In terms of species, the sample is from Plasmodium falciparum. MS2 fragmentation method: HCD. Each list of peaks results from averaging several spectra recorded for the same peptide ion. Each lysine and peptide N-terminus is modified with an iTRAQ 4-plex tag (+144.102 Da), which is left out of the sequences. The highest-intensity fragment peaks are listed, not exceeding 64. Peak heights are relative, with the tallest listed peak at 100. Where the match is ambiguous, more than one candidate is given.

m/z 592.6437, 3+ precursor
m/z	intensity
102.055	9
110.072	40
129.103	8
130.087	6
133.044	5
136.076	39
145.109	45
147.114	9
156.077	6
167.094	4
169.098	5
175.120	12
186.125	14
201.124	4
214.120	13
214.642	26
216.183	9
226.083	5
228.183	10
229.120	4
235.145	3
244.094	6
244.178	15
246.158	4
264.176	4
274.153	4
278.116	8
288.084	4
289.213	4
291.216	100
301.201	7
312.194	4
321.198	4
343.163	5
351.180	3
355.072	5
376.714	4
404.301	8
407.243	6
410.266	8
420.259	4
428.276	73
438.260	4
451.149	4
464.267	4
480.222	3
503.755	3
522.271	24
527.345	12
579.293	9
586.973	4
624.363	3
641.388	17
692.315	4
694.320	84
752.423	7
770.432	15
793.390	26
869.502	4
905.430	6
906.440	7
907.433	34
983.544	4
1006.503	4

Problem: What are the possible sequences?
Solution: VYDGDVNVENVHK
P(correct): 99%

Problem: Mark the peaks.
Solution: y1+ (291.216); y2+ (428.276); y2++ (214.642); y3+ (527.345); y3++ (264.176); y4+ (641.388); y4++ (321.198); y5+ (770.432); y6+ (869.502); y7+ (983.544); b1+ (244.178); b2+ (407.243); b3+ (522.271); b4+ (579.293); b5+ (694.320); b6+ (793.390); b7+ (907.433); b8+ (1006.503); y2-H2O+ (410.266); y4-NH3+ (624.363); y5-H2O+ (752.423); y5-H2O++ (376.714); a1+ (216.183); p-NH3+++ (586.973); VN-CO internal (186.125); VE-CO internal (201.124); VN internal (214.120); EN-H2O internal (226.083); VE internal (229.120); EN internal (244.094); DGD internal (288.084); NVE internal (343.163); NVH internal (351.180); YDGD internal (451.149); ENVH internal (480.222); Imm-E (102.055); Imm-H (110.072); Imm-Y (136.076); whole tag (145.109)

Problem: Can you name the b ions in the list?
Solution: b1, b2, b3, b4, b5, b6, b7 and b8.

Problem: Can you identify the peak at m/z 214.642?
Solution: Identity of m/z 214.642: y2++ - the last 2 residues (HK), charge 2+.

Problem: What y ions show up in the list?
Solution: y1, y2, y3, y4, y5, y6 and y7.